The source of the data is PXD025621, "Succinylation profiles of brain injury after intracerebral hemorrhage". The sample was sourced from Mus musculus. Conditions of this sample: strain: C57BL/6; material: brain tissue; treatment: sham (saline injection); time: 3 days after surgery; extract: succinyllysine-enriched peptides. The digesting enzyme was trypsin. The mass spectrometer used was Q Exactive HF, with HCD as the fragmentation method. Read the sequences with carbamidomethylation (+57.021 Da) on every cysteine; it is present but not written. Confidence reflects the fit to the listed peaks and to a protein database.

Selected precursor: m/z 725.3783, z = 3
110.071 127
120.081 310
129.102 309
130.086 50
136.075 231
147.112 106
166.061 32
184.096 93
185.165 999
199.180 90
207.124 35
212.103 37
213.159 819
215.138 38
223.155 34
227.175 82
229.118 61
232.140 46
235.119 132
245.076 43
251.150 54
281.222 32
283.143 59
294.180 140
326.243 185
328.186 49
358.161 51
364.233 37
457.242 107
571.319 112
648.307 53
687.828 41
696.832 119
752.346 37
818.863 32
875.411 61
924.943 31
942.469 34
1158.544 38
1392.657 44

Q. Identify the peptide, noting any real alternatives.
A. VLLVIDEPHTDWAK[Succinyl]YFK
Probability correct: 0.99

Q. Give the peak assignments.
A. 147.11 (y1+) | 294.18 (y2+) | 457.24 (y3+) | 942.47 (y6+) | 1158.54 (y8+) | 648.31 (y9++) | 1392.66 (y10+) | 696.83 (y10++) | 818.86 (y12++) | 875.41 (y13++) | 924.94 (y14++) | 213.16 (b2+) | 326.24 (b3+) | 129.10 (y1-H2O+) | 130.09 (y1-NH3+) | 687.83 (y10-H2O++) | 752.35 (y11-H2O++) | 185.17 (a2+) | 199.18 (int. LL-CO) | 207.12 (int. PH-CO) | 227.18 (int. LL) | 229.12 (int. ID) | 235.12 (int. PH) | 245.08 (int. DE) | 328.19 (int. VID) | 358.16 (int. IDE) | 110.07 (imm H) | 120.08 (imm F) | 136.08 (imm Y)

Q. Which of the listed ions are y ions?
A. y1, y2, y3, y6, y8, y9, y10, y12, y13 and y14.

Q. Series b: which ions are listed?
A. b2 and b3.

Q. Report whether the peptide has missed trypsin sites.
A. The peptide contains none.